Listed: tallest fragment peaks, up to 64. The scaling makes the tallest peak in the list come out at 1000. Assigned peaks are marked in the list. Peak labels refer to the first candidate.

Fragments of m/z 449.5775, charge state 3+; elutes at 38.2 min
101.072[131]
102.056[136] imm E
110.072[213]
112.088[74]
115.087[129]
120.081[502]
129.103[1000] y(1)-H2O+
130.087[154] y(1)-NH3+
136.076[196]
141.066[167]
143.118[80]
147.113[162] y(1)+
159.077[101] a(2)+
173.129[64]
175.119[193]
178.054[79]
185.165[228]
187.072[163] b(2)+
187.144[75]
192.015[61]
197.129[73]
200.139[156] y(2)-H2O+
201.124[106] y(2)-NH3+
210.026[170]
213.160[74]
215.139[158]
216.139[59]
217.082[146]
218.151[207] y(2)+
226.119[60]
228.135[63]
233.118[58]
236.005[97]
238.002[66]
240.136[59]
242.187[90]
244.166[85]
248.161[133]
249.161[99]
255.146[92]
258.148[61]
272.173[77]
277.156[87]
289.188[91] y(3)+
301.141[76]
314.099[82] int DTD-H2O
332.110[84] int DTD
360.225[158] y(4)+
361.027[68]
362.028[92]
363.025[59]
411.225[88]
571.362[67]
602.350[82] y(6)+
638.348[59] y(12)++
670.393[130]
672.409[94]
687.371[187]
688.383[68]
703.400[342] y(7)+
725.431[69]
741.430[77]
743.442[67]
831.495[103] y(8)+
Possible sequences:
1. ADTDLKTLEAAAK [0.99]
Modifications: none
Theoretical neutral mass: 1345.7089 Da
Precursor error: +1.3 ppm
Explained intensity: 38%
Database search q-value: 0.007
Measured neutral mass: 1345.711 Da
Residues whose order the peaks leave open: T3-L5, L8-E9

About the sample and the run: Enzymatic digestion was performed using trypsin. Instrument: Q Exactive HF (fragmentation by HCD).